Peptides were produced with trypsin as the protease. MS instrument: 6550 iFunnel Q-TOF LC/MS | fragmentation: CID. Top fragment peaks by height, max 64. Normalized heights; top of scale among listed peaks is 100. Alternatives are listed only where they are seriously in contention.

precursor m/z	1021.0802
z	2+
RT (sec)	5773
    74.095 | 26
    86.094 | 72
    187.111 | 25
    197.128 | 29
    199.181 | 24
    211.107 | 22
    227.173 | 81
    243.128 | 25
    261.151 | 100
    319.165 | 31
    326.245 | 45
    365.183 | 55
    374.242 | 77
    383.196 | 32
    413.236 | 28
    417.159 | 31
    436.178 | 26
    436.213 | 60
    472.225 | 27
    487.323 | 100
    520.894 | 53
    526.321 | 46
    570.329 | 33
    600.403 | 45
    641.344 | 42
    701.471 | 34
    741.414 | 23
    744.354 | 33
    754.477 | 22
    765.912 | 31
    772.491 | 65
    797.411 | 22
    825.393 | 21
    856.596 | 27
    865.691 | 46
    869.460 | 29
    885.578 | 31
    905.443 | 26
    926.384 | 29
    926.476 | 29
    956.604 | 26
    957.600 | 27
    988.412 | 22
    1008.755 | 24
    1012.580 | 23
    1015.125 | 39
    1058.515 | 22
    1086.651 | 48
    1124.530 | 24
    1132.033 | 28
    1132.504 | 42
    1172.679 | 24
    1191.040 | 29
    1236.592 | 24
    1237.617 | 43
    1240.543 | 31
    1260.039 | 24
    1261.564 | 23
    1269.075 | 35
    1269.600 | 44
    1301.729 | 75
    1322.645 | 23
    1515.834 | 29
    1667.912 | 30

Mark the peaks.
y2 261.151, y3 374.242, y4 487.323, y5 600.403, y7 772.491, y8 885.578, y9 956.604, y11 1172.679, y12 1301.729, y14 1515.834, b2 227.173, b3 326.245, b5 526.321, b6 641.344, b8 869.460, b16 1667.912, y7-H2O 754.477, a2 199.181, precursor-NH3^2 1012.580, internal IVAE 413.236, internal ESEA 417.159, imm. L/I 86.094, y9 M+1 957.600

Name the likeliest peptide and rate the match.
LIVAEDVESEALATLIINK, 99%

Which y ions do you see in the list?
y2, y3, y4, y5, y7, y8, y9, y11, y12 and y14.